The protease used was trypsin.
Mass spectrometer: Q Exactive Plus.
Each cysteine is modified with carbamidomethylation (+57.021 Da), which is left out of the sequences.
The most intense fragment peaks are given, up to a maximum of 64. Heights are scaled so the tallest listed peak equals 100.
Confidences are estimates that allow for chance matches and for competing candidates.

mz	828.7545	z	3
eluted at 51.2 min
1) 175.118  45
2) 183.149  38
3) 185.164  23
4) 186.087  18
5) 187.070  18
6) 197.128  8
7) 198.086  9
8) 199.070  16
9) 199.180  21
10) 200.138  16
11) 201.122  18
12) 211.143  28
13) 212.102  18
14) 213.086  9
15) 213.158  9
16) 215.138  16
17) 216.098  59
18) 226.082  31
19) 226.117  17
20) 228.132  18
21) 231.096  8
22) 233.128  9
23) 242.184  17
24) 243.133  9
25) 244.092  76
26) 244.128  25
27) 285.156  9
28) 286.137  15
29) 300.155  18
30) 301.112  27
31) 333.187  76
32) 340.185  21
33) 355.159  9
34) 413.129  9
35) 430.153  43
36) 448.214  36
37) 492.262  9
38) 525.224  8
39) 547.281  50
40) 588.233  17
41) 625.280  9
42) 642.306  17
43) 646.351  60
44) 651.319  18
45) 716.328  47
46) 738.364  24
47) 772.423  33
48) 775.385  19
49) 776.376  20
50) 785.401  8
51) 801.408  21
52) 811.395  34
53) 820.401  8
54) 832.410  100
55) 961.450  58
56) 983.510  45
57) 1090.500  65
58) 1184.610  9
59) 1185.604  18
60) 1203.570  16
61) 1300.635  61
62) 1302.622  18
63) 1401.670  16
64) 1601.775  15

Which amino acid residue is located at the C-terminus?
R (arginine).

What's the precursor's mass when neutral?
Take the m/z, subtract 1.00728, multiply what remains by 3, and you get 2483.242 Da.

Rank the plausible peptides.
NEGEIVLKAETPLEEGEVVDASR
Probability correct: 99%
Alternative assignments: nothing close

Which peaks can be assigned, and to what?
y1+ = 175.118 | y3+ = 333.187 | y4+ = 448.214 | y5+ = 547.281 | y6+ = 646.351 | y7+ = 775.385 | y8+ = 832.410 | y9+ = 961.450 | y10+ = 1090.500 | y11+ = 1203.570 | y12+ = 1300.635 | y13+ = 1401.670 | y15+ = 1601.775 | y22++ = 1185.604 | b2+ = 244.092 | b3+ = 301.112 | b4+ = 430.153 | b6+ = 642.306 | b11+ = 1184.610 | b2-H2O+ = 226.082 | b4-NH3+ = 413.129 | b5-H2O+ = 525.224 | b6-NH3+ = 625.280 | b7-NH3+ = 738.364 | a2+ = 216.098 | int PL-CO = 183.149 | int IV-CO = 185.164 | int EG = 187.070 | int KA = 200.138 | int PL = 211.143 | int ET-H2O = 213.086 | int IV = 213.158 | int EI-CO = 215.138 | int ET = 231.096 | int LK = 242.184 | int EI = 243.133 | int GEV = 286.137 | int GEI = 300.155 | int PLE = 340.185

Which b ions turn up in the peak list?
b2, b3, b4, b6 and b11.